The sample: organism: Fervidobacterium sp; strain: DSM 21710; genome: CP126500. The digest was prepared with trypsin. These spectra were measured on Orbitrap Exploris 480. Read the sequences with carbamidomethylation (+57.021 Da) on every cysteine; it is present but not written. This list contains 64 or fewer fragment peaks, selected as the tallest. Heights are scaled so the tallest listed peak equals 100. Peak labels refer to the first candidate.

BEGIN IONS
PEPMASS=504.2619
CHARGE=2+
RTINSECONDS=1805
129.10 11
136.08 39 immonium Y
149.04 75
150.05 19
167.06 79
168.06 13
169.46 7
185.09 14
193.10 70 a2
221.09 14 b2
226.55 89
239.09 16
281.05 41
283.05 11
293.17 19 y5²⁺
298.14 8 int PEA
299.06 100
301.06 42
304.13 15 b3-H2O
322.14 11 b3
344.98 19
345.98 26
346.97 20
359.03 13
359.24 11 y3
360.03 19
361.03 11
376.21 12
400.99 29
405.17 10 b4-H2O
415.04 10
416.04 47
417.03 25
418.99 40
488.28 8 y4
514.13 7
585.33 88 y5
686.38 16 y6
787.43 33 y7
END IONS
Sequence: GYTTPEAIR
Est. probability: 0.99
Formula: C44H70N12O15
Theoretical neutral mass: 1006.5084 Da
Precursor error: +0.9 ppm
Matched intensity: 30%
Backbone bonds with an ion: 5 of 8
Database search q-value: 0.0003
Observed mass: 1006.509 Da
Order taken from the database: G1-Y2, A7-R9